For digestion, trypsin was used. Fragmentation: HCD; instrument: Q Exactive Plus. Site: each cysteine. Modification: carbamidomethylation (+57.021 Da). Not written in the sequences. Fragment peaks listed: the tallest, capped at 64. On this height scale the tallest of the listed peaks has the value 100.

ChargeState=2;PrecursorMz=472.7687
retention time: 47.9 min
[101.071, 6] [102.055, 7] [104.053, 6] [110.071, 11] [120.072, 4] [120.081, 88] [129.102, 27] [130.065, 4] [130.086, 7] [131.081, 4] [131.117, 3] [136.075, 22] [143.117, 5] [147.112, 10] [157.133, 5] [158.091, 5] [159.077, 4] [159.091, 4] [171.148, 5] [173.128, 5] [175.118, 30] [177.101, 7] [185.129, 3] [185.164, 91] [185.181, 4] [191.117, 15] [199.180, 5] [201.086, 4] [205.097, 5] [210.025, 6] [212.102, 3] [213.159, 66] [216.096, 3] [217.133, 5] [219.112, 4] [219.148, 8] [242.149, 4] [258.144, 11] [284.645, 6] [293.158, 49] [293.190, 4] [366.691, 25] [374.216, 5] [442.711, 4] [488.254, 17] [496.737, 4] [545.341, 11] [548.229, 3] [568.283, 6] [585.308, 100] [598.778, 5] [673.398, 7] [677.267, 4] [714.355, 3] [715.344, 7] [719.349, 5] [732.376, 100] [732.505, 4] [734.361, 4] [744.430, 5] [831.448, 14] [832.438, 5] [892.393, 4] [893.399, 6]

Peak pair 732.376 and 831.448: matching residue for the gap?
Gap of 99.072 observed, consistent with residue mass 99.068 for valine (V).

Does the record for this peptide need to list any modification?
No, none to report.

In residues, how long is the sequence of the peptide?
Number of residues: 8.

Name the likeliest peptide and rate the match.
{"IVFPNAQR": 0.99}

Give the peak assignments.
y5: 585.31
y6: 732.38
a2: 185.16
imm. F: 120.08
b2: 213.16
y5 2+: 293.16
y1: 175.12
y6 2+: 366.69
y4: 488.25
y7: 831.45
y6-NH3: 715.34
y5-NH3 2+: 284.65
y5-NH3: 568.28
imm. Q: 101.07
y1-NH3: 158.09
y3: 374.22
internal PN: 212.10